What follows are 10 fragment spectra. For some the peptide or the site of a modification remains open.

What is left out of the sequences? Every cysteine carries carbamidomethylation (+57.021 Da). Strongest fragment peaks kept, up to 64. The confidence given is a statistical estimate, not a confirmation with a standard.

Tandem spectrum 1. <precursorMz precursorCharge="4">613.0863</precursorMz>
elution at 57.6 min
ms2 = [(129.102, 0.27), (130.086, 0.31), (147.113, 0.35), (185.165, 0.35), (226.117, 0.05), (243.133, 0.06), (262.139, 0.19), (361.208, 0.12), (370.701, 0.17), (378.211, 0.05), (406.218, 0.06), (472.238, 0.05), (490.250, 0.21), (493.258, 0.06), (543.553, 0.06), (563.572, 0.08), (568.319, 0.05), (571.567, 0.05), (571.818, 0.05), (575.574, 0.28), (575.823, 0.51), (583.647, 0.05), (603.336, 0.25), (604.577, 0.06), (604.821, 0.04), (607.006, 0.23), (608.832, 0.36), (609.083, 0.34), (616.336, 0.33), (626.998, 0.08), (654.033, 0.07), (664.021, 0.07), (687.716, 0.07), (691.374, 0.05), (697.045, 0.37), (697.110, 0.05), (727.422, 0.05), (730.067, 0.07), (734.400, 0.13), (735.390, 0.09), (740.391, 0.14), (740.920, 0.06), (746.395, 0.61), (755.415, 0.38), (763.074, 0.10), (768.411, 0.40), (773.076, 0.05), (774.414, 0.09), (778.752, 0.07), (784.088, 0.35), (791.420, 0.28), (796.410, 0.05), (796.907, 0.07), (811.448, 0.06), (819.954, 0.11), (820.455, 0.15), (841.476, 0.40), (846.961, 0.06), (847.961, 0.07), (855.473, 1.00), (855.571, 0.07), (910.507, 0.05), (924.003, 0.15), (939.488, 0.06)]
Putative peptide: VIGRAGSNINAIRSATGAHIEVDK, high, 99%
Elemental formula: C103H177N35O34 | Calculated monoisotopic mass: 2448.3197 Da | Cleavages seen: 13 of 23 | Species: Trichoplusia ni | Residues the ladder does not order: G3-N8, A11-A15, T16-G17
Peak labels: 129.102 -> y(1)-H2O+ | 130.086 -> y(1)-NH3+ | 147.113 -> y(1)+ | 185.165 -> a(2)+ | 243.133 -> int. IE | 262.139 -> y(2)+ | 361.208 -> y(3)+ | 370.701 -> y(6)++ | 378.211 -> b(8)++ | 406.218 -> y(7)++ | 472.238 -> y(4)-H2O+ | 490.250 -> y(4)+ | 603.336 -> y(5)+ | 608.832 -> p-NH3++++ | 609.083 -> p-NH3++++ 13C | 616.336 -> b(19)+++ | 654.033 -> b(20)+++ | 697.045 -> b(21)+++ | 727.422 -> a(8)+ | 730.067 -> b(22)+++ | 734.400 -> y(14)++ | 740.391 -> y(6)+ | 740.920 -> b(15)++ | 746.395 -> y(22)+++ | 755.415 -> b(8)+ | 768.411 -> b(23)+++ | 784.088 -> y(23)+++ | 791.420 -> y(15)++ | 811.448 -> b(17)-NH3++ | 819.954 -> b(17)++ | 820.455 -> b(17)++ 13C | 846.961 -> b(18)-NH3++ | 847.961 -> y(16)++ | 855.473 -> b(18)++ | 924.003 -> b(19)++ | 939.488 -> y(18)-H2O++

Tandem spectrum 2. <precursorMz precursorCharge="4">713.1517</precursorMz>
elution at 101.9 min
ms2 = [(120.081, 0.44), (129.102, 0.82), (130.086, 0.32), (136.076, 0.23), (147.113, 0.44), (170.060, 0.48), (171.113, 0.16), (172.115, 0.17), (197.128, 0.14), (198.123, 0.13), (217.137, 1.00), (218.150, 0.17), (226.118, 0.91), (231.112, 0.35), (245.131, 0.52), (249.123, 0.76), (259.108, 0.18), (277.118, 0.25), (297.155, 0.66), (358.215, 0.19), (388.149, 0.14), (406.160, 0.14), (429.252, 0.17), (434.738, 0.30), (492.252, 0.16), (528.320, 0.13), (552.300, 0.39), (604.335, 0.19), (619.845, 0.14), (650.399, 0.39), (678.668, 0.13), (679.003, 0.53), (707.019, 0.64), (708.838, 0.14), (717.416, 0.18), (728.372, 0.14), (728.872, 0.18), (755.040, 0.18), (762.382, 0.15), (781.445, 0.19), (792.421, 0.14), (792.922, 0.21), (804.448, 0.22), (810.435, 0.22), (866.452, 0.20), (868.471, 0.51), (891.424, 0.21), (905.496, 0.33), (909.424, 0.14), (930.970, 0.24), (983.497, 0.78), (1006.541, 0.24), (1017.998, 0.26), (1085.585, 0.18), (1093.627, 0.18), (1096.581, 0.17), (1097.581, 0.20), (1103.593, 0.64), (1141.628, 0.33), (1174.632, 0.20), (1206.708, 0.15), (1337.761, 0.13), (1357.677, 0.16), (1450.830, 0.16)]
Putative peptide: MILAVINKEEPVIPQAPTTSLSDLAAK, fairly high, 90%
Elemental formula: C127H217N31O40S | Calculated monoisotopic mass: 2848.5620 Da | Cleavages seen: 17 of 26 | Residues the ladder does not order: M1-I2, I6-E10, P14-Q15, S22-A25
Peak labels: 129.102 -> y(1)-H2O+ | 130.086 -> y(1)-NH3+ | 147.113 -> y(1)+ | 217.137 -> a(2)+ | 218.150 -> y(2)+ | 245.131 -> b(2)+ | 297.155 -> int. PQA | 358.215 -> b(3)+ | 429.252 -> b(4)+ | 528.320 -> b(5)+ | 552.300 -> y(11)++ | 604.335 -> y(6)+ | 619.845 -> b(11)++ | 717.416 -> y(7)+ | 804.448 -> y(8)+ | 905.496 -> y(9)+ | 1006.541 -> y(10)+ | 1085.585 -> y(11)-H2O+ | 1096.581 -> y(21)-NH3++ | 1103.593 -> y(11)+ | 1141.628 -> b(10)+ | 1174.632 -> y(12)+ | 1337.761 -> b(12)+ | 1450.830 -> b(13)+

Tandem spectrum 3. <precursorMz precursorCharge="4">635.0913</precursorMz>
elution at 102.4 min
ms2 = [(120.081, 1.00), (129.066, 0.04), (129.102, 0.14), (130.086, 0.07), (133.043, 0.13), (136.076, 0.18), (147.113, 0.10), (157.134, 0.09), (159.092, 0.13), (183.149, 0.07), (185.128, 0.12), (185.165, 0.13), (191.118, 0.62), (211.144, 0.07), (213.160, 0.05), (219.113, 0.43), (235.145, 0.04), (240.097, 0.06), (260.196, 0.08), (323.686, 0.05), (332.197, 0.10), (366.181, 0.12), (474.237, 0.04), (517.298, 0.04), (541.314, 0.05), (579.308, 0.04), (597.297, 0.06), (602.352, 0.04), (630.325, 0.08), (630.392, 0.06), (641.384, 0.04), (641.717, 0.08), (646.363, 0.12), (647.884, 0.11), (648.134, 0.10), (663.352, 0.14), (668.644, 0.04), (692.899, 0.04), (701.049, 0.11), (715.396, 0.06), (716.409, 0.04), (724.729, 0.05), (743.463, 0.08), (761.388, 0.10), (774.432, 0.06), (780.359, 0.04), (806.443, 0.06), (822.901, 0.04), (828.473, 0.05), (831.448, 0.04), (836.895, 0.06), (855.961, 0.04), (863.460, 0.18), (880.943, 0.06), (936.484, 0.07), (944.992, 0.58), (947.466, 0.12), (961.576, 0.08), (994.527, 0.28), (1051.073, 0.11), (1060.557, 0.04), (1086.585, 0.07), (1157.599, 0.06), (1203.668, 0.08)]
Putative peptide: AFFALVYNGVRAAPLWDSQRQK, high, 99%
Elemental formula: C118H177N33O30 | Calculated monoisotopic mass: 2536.3339 Da | Cleavages seen: 13 of 21 | Species: Trichoplusia ni | Residues the ladder does not order: A1-F2, G9-A13, S18-Q21
Peak labels: 120.081 -> imm F | 129.102 -> y(1)-H2O+ | 130.086 -> y(1)-NH3+ | 136.076 -> imm Y | 147.113 -> y(1)+ | 157.134 -> int. AL-CO | 159.092 -> imm W | 183.149 -> int. PL-CO | 185.128 -> int. AL | 185.165 -> int. LV-CO | 191.118 -> a(2)+ | 211.144 -> int. PL | 213.160 -> int. LV | 219.113 -> b(2)+ | 323.686 -> y(5)++ | 332.197 -> int. FAL | 366.181 -> b(3)+ | 474.237 -> y(7)++ | 579.308 -> y(9)++ | 630.325 -> y(16)+++ | 646.363 -> y(5)+ | 663.352 -> y(17)+++ | 701.049 -> y(18)+++ | 724.729 -> y(19)+++ | 761.388 -> y(6)+ | 806.443 -> y(14)++ | 863.460 -> y(15)++ | 936.484 -> y(16)-NH3++ | 944.992 -> y(16)++ | 947.466 -> y(7)+ | 994.527 -> y(17)++ | 1051.073 -> y(18)++ | 1060.557 -> y(8)+ | 1086.585 -> y(19)++ | 1157.599 -> y(9)+

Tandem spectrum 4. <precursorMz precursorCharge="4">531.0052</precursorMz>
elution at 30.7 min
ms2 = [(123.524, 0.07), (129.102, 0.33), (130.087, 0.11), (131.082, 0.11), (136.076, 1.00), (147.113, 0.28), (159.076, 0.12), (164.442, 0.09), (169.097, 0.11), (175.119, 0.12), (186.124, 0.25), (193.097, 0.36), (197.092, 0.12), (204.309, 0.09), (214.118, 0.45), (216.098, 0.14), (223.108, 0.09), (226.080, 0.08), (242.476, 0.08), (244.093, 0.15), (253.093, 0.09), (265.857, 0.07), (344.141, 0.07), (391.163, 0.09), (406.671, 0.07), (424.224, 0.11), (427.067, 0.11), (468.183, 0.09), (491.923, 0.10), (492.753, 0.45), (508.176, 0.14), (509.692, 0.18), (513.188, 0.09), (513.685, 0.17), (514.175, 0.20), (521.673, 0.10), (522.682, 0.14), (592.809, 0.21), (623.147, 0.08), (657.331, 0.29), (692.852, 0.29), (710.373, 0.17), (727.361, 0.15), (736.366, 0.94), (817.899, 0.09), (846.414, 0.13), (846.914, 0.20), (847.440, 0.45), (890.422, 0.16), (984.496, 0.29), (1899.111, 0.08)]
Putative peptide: VNESGYSAESLHGSANSQKR, high, 99%
Elemental formula: C86H137N29O34 | Calculated monoisotopic mass: 2119.9883 Da | Cleavages seen: 10 of 19 | Species: Trichoplusia ni | Residues the ladder does not order: V1-N2, E3-S4, S10-L11, G13-K19
Peak labels: 131.082 -> int. SA-CO | 136.076 -> imm Y | 159.076 -> int. SA | 175.119 -> y(1)+ | 186.124 -> a(2)+ | 197.092 -> b(2)-NH3+ | 214.118 -> b(2)+ | 216.098 -> int. SQ | 226.080 -> int. NE-H2O | 244.093 -> int. NE | 424.224 -> y(8)++ | 492.753 -> y(9)++ | 592.809 -> y(11)++ | 657.331 -> y(12)++ | 692.852 -> y(13)++ | 727.361 -> y(14)-H2O++ | 736.366 -> y(14)++ | 817.899 -> y(15)++ | 846.414 -> y(16)++ | 846.914 -> y(16)++ 13C | 847.440 -> y(8)+ | 984.496 -> y(9)+

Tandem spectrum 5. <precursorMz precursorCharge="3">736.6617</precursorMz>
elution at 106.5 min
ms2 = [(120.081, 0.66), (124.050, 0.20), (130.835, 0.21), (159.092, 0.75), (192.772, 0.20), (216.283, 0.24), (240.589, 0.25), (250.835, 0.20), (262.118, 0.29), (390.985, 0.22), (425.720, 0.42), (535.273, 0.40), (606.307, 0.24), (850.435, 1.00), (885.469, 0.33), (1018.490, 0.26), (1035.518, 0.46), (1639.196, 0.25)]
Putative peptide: SCSTFEQWFNAPFATTGEK, low, 60%
Peak labels: 120.081 -> imm F | 159.092 -> imm W | 262.118 -> int. FN | 425.720 -> y(8)++ | 535.273 -> y(5)+ | 606.307 -> y(6)+ | 850.435 -> y(8)+ | 1018.490 -> y(10)-NH3+ | 1035.518 -> y(10)+

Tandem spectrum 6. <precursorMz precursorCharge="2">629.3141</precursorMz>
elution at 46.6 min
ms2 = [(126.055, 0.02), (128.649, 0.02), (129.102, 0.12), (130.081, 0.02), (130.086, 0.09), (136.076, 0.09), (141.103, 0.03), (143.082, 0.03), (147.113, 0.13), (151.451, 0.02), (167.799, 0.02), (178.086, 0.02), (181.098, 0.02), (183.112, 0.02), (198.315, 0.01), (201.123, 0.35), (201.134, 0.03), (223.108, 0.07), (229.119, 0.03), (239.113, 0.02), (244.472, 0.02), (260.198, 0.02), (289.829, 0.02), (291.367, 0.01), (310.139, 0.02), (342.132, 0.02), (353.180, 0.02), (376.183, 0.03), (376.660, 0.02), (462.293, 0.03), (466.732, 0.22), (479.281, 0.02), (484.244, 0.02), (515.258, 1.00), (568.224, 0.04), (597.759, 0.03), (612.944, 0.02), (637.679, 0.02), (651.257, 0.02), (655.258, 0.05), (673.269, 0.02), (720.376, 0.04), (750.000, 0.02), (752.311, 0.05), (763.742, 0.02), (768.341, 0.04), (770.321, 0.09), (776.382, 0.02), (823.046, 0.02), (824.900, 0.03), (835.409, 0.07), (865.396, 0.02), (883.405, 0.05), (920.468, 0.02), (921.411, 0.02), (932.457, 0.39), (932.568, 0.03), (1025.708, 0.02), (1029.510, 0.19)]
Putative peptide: DLPPDEETTIK, high, 99%
Elemental formula: C54H88N12O22 | Calculated monoisotopic mass: 1256.6136 Da | Cleavages seen: 7 of 10 | Species: Trichoplusia ni | Residues the ladder does not order: D1-L2
Peak labels: 129.102 -> y(1)-H2O+ | 130.086 -> y(1)-NH3+ | 147.113 -> y(1)+ | 201.123 -> a(2)+ | 229.119 -> b(2)+ | 260.198 -> y(2)+ | 310.139 -> int. PPD | 342.132 -> int. PDE | 462.293 -> y(4)+ | 466.732 -> y(8)++ | 515.258 -> y(9)++ | 568.224 -> int. PPDEE | 673.269 -> int. PDEETT | 720.376 -> y(6)+ | 835.409 -> y(7)+ | 932.457 -> y(8)+ | 1029.510 -> y(9)+

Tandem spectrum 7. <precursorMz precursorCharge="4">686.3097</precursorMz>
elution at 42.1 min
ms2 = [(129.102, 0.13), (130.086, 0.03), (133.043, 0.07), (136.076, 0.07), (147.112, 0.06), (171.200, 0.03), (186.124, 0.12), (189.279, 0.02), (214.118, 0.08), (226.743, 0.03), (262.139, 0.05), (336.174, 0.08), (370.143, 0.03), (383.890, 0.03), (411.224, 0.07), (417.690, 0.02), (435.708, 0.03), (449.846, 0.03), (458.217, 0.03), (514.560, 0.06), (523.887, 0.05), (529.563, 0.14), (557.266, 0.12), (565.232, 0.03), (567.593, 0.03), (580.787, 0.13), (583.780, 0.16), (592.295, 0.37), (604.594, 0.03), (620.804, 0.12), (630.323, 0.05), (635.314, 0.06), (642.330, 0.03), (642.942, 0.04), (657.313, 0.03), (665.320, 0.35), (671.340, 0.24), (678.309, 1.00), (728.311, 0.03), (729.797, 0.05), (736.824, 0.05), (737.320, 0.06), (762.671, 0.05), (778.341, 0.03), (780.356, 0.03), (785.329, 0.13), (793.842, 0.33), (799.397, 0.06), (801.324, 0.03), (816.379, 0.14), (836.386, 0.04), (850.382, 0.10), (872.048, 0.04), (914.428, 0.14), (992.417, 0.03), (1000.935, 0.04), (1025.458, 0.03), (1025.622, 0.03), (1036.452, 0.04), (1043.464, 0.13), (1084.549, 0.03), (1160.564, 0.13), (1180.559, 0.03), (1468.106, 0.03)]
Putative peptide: KVDDDRGGRDDENNIEDGAPYYTK, fairly high, 90%
Elemental formula: C113H172N34O46 | Calculated monoisotopic mass: 2741.2165 Da | Cleavages seen: 11 of 23 | Species: Trichoplusia ni | Residues the ladder does not order: V2-D4, D5-N13, P20-Y21, Y22-T23
Peak labels: 129.102 -> y(1)-H2O+ | 130.086 -> y(1)-NH3+ | 136.076 -> imm Y | 147.112 -> y(1)+ | 336.174 -> y(5)++ | 411.224 -> y(3)+ | 458.217 -> b(4)+ | 529.563 -> b(14)+++ | 557.266 -> y(4)-NH3+ | 671.340 -> y(5)+ | 728.311 -> b(13)-NH3++ | 736.824 -> b(13)++ | 737.320 -> b(13)++ 13C | 785.329 -> b(14)-NH3++ | 793.842 -> b(14)++ | 799.397 -> y(7)+ | 850.382 -> b(15)++ | 872.048 -> y(23)+++ | 914.428 -> y(8)+ | 992.417 -> b(18)-NH3++ | 1000.935 -> b(18)++ | 1025.458 -> y(9)-H2O+ | 1036.452 -> b(19)++ | 1043.464 -> y(9)+

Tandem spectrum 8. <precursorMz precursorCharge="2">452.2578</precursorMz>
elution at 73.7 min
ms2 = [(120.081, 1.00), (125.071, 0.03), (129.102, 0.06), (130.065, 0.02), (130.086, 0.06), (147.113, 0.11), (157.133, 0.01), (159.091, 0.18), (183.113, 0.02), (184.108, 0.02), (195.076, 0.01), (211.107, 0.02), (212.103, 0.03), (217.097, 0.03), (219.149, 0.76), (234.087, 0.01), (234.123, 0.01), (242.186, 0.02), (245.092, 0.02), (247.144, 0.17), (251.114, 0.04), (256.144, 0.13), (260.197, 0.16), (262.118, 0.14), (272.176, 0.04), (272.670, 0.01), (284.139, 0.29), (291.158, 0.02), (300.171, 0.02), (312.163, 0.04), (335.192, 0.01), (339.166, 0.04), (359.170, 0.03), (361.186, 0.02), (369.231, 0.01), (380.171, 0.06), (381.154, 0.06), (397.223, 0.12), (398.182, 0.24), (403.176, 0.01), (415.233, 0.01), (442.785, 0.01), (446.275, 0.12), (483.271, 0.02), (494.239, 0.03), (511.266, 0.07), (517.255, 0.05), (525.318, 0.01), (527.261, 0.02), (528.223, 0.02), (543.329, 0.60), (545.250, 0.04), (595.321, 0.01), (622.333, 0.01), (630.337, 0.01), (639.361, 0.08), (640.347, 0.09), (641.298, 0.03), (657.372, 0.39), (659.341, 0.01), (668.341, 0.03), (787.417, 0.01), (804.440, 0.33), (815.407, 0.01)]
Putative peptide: VFNPWLK, high, 99%
Elemental formula: C46H66N10O9 | Calculated monoisotopic mass: 902.5014 Da | Cleavages seen: 6 of 6 | Species: Trichoplusia ni | Residues the ladder does not order: none
Peak labels: 120.081 -> imm F | 129.102 -> y(1)-H2O+ | 130.086 -> y(1)-NH3+ | 147.113 -> y(1)+ | 159.091 -> imm W | 184.108 -> int. NP-CO | 212.103 -> int. NP | 219.149 -> a(2)+ | 234.123 -> int. FN-CO | 242.186 -> y(2)-H2O+ | 247.144 -> b(2)+ | 256.144 -> int. PW-CO | 260.197 -> y(2)+ | 262.118 -> int. FN | 272.176 -> int. WL-CO | 284.139 -> int. PW | 300.171 -> int. WL | 359.170 -> int. FNP | 361.186 -> b(3)+ | 397.223 -> int. PWL | 398.182 -> int. NPW | 446.275 -> y(3)+ | 511.266 -> int. NPWL | 525.318 -> y(4)-H2O+ | 543.329 -> y(4)+ | 545.250 -> int. FNPW | 640.347 -> y(5)-NH3+ | 657.372 -> y(5)+ | 787.417 -> y(6)-NH3+ | 804.440 -> y(6)+

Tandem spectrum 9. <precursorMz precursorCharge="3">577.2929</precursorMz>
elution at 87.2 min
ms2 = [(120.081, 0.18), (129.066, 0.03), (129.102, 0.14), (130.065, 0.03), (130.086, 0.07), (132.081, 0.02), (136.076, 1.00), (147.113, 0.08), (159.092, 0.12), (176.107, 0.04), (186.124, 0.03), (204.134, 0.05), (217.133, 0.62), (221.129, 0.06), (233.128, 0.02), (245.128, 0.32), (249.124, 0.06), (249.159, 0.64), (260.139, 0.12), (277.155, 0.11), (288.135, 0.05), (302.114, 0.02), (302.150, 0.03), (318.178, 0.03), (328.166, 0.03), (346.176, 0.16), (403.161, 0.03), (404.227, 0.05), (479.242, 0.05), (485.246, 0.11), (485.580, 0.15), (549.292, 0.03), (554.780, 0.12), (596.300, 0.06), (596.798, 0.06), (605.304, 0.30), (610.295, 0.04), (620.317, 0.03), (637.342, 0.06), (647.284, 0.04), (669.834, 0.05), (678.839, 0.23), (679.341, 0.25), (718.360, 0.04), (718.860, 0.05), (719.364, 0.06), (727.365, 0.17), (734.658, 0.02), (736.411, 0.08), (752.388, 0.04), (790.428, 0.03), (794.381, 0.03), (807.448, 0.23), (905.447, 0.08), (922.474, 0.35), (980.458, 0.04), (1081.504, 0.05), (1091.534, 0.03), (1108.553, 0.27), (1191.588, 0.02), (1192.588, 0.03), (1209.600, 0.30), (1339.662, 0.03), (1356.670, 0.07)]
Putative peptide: LYPFTWDAVRYNGK, high, 99%
Elemental formula: C83H116N20O21 | Calculated monoisotopic mass: 1728.8624 Da | Cleavages seen: 11 of 13 | Species: Escherichia coli | Residues the ladder does not order: L1-Y2, R10-Y11
Peak labels: 120.081 -> imm F | 129.102 -> y(1)-H2O+ | 130.086 -> y(1)-NH3+ | 136.076 -> imm Y | 147.113 -> y(1)+ | 159.092 -> imm W | 186.124 -> y(2)-H2O+ | 204.134 -> y(2)+ | 217.133 -> int. PF-CO | 221.129 -> int. FT-CO | 245.128 -> int. PF | 249.124 -> int. FT | 249.159 -> a(2)+ | 260.139 -> int. TW-CO | 277.155 -> b(2)+ | 288.135 -> int. TW | 302.114 -> int. WD | 318.178 -> y(3)+ | 328.166 -> int. PFT-H2O | 346.176 -> int. PFT | 403.161 -> int. TWD | 404.227 -> y(7)++ | 485.246 -> y(12)+++ | 485.580 -> y(12)+++ 13C | 554.780 -> y(9)++ | 596.300 -> y(10)-H2O++ | 596.798 -> y(10)-H2O++ 13C | 605.304 -> y(10)++ | 620.317 -> y(5)-NH3+ | 637.342 -> y(5)+ | 647.284 -> int. PFTWD | 669.834 -> y(11)-H2O++ | 678.839 -> y(11)++ | 679.341 -> y(11)++ 13C | 718.360 -> y(12)-H2O++ | 718.860 -> y(12)-H2O++ 13C | 719.364 -> y(12)-H2O++ 13C2 | 727.365 -> y(12)++ | 736.411 -> y(6)+ | 790.428 -> y(7)-NH3+ | 807.448 -> y(7)+ | 905.447 -> y(8)-NH3+ | 922.474 -> y(8)+ | 1091.534 -> y(9)-NH3+ | 1108.553 -> y(9)+ | 1191.588 -> y(10)-H2O+ | 1192.588 -> y(10)-H2O+ 13C | 1209.600 -> y(10)+ | 1356.670 -> y(11)+

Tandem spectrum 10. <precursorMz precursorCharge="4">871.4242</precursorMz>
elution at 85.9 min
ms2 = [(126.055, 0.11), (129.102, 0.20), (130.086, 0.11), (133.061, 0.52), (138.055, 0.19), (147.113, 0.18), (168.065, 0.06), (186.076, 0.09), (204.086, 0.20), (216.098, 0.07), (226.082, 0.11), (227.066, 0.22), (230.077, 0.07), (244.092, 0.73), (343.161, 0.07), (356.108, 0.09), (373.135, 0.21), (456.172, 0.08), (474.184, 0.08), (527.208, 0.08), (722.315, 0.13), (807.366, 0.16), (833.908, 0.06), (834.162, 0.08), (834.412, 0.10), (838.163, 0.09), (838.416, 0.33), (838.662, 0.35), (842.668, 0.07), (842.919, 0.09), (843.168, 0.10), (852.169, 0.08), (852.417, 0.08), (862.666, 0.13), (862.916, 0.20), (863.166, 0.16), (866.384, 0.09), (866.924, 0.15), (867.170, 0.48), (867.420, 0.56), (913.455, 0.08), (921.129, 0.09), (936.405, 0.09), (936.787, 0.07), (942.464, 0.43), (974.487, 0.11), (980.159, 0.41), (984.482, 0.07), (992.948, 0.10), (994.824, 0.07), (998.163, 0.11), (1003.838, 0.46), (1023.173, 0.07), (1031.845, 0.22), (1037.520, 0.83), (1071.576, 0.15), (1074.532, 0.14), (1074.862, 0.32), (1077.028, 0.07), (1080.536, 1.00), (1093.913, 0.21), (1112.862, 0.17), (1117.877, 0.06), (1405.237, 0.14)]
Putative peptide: DQETALSAMRNLNAYEIGGRSLRVDNACTEK, fairly high, 90%
Elemental formula: C142H236N46O52S2 | Calculated monoisotopic mass: 3481.6678 Da | Cleavages seen: 12 of 30 | Species: Trichoplusia ni | Residues the ladder does not order: A8-L12, N13-A14, Y15-R23, V24-D25, N26-E30
Peak labels: 129.102 -> y(1)-H2O+ | 130.086 -> y(1)-NH3+ | 147.113 -> y(1)+ | 216.098 -> a(2)+ | 226.082 -> b(2)-H2O+ | 227.066 -> b(2)-NH3+ | 230.077 -> int. DN | 244.092 -> b(2)+ | 356.108 -> b(3)-NH3+ | 373.135 -> b(3)+ | 456.172 -> b(4)-H2O+ | 474.184 -> b(4)+ | 527.208 -> b(5)-H2O+ | 722.315 -> y(6)+ | 842.668 -> y(30)++++ | 842.919 -> y(30)++++ 13C | 843.168 -> y(30)++++ 13C2 | 866.924 -> p-H2O++++ | 867.170 -> p-NH3++++ | 867.420 -> p-NH3++++ 13C | 913.455 -> y(24)+++ | 921.129 -> b(25)+++ | 936.405 -> y(8)+ | 942.464 -> y(25)+++ | 980.159 -> y(26)+++ | 984.482 -> y(17)++ | 1003.838 -> y(27)+++ | 1037.520 -> y(28)+++ | 1077.028 -> y(19)++ | 1080.536 -> y(29)+++ | 1112.862 -> b(30)+++

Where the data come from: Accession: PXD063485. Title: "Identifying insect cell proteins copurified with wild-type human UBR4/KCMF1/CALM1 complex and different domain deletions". The sample analysed here came from Trichoplusia ni. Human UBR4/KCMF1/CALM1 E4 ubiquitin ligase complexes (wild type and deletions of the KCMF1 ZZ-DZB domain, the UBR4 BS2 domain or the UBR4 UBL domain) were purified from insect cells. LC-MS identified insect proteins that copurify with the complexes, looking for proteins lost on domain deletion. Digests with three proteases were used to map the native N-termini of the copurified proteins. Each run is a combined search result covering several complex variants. Sample details: strain: High Five cells; material: purified recombinant human UBR4/KCMF1/CALM1 complex with copurified insect proteins; extract: HisTrap affinity and size-exclusion purification. Protein cleavage by trypsin. Mass spectrometer: Orbitrap Exploris 480. Fragmentation method: HCD.